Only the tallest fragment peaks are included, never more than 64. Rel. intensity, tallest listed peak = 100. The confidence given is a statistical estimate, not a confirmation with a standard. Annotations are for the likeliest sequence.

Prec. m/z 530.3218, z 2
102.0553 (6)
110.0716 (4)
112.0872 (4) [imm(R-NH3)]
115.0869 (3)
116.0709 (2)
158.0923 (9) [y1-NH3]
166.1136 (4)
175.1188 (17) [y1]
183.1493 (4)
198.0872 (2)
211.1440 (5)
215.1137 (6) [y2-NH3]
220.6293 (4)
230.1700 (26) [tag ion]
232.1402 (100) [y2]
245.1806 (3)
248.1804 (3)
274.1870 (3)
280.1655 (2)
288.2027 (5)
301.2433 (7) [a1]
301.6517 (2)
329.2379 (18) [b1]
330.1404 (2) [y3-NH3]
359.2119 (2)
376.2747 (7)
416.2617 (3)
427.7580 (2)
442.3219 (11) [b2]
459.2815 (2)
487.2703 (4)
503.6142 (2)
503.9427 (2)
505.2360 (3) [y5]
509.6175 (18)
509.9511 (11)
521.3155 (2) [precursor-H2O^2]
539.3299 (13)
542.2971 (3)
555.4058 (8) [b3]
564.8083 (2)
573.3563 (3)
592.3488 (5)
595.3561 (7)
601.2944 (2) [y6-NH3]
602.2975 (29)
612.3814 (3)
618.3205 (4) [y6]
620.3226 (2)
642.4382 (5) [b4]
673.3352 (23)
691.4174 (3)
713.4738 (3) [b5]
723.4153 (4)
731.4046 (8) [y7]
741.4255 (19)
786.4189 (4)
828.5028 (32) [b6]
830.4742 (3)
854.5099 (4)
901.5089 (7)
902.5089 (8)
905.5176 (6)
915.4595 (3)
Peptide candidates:
- [TMT6plex]-VILSADGR (confident)
Elemental formula: C43[13C]4H83N12[15N]O14 | Monoisotopic mass: 1058.6287 Da | Precursor mass error: +0.3 ppm | Matched intensity: 51% | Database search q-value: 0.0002 | Protein: Histidine kinase-, DNA gyrase B-, and HSP90-like ATPase (E8L03_11390, A0ABX6NH80) | Residues: 248-255 | Order taken from the database: none

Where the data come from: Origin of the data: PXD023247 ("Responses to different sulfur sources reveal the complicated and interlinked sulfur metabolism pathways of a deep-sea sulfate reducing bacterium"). Organism: Oceanidesulfovibrio marinus. Conditions of this sample: run type: fraction series; strain: CS1; material: cells. The proteins underwent trypsin digestion. The spectra come from Q Exactive Plus, and fragmentation was by HCD.